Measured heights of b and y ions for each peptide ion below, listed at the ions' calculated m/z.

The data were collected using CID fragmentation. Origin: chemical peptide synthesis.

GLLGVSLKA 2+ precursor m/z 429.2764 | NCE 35
171.113:62 [b2]
218.150:62 [y2]
284.197:312 [b3]
341.218:187 [b4]
344.224:375 [y7^2+]
384.753:999 [b8^2+]
400.766:250 [y8^2+]
418.266:250 [y4]
440.287:500 [b5]
517.334:187 [y5]
574.356:375 [y6]
640.403:125 [b7]
687.440:250 [y7]
768.498:250 [b8]

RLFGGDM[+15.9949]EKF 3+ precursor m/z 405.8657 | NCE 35
166.086:450 [y1]
209.134:20 [b3^2+]
237.645:40 [b4^2+]
266.156:40 [b5^2+]
270.192:160 [b2]
285.633:260 [y4^2+]
294.181:90 [y2]
323.669:110 [b6^2+]
343.147:210 [y5^2+]
371.657:150 [y6^2+]
397.187:629 [b7^2+]
400.168:310 [y7^2+]
417.261:190 [b3]
423.224:220 [y3]
461.708:160 [b8^2+]
473.702:30 [y8^2+]
474.282:230 [b4]
525.755:999 [b9^2+]
531.304:150 [b5]
570.259:140 [y4]
646.331:240 [b6]
685.286:50 [y5]
742.308:10 [y6]
793.366:20 [b7]
799.329:20 [y7]
922.409:100 [b8]

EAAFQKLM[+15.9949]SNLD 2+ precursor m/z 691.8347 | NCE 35
448.204:120 [y4]
547.251:80 [b5]
556.276:120 [y9^2+]
568.774:160 [b10^2+]
591.795:120 [y10^2+]
595.239:160 [y5]
625.316:999 [b11^2+]
627.313:120 [y11^2+]
675.346:160 [b6]
708.323:80 [y6]
788.430:80 [b7]
836.418:160 [y7]
935.466:200 [b8]
964.477:160 [y8]
1022.498:40 [b9]
1111.545:40 [y9]
1136.541:40 [b10]

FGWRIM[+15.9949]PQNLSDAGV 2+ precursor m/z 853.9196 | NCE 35
361.172:20 [y4]
448.204:70 [y5]
547.278:50 [b4]
561.288:40 [y6]
573.779:10 [b9^2+]
630.321:60 [b10^2+]
660.362:100 [b5]
673.837:70 [b11^2+]
675.331:50 [y7]
731.351:310 [b12^2+]
751.875:40 [y13^2+]
766.869:759 [b13^2+]
780.385:10 [y14^2+]
795.380:240 [b14^2+]
803.389:20 [y8]
807.397:999 [b6]
900.442:729 [y9]
904.450:10 [b7]
1032.508:130 [b8]
1047.478:80 [y10]
1146.551:100 [b9]
1160.562:40 [y11]
1259.635:280 [b10]
1316.663:30 [y12]
1346.667:110 [b11]
1461.694:20 [b12]

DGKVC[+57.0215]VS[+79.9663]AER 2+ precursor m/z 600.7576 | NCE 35
175.119:40 [y1]
301.151:140 [b3]
304.162:40 [y2]
375.199:120 [y3]
400.219:300 [b4]
401.152:70 [y6^2+]
413.662:10 [b7^2+]
450.686:20 [y7^2+]
513.702:20 [b9^2+]
514.733:120 [y8^2+]
542.197:679 [y4]
543.244:999 [y9^2+]
560.250:230 [b5]
641.265:50 [y5]
659.318:160 [b6]
801.296:90 [y6]
826.316:20 [b7]
900.365:220 [y7]
1026.396:50 [b9]